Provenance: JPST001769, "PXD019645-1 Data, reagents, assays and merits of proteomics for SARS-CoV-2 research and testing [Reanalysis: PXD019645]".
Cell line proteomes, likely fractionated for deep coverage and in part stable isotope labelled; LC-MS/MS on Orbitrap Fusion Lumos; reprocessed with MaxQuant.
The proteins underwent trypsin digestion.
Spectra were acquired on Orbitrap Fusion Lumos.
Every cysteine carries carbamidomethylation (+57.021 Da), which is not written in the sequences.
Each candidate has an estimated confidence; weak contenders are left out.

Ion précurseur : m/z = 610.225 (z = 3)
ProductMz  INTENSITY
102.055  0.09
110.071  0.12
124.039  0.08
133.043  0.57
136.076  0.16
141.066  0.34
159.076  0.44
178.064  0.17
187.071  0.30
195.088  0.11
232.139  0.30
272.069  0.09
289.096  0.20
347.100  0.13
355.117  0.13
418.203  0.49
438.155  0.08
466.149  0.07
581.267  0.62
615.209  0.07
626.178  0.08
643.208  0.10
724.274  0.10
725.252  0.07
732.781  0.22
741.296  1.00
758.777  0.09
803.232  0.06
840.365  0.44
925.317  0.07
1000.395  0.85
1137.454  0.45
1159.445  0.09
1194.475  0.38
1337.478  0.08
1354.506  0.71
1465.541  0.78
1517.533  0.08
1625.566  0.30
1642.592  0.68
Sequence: GECQCGHCVCYGEGR
Est. probability: 0.99
Share of listed intensity explained: 86%; Backbone bonds with an ion: 11 of 14; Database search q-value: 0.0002; Order not fixed by the main ion series: G1-E2, G12-E13, G14-R15
Ions assigned: 102.06 [imm. E] | 110.07 [imm. H] | 133.04 [imm. C(cam)] | 136.08 [imm. Y] | 159.08 [a2+] | 187.07 [b2+] | 195.09 [int GH] | 232.14 [y2+] | 289.10 [int CQ] | 347.10 [b3+] | 355.12 [int CGH] | 418.20 [y4+] | 581.27 [y5+] | 724.27 [y6-NH3+] | 732.78 [y12-H2O++] | 741.30 [y6+] | 840.37 [y7+] | 1000.40 [y8+] | 1137.45 [y9+] | 1194.48 [y10+] | 1337.48 [y11-NH3+] | 1354.51 [y11+] | 1465.54 [y12-NH3+] | 1625.57 [y13-NH3+] | 1642.59 [y13+]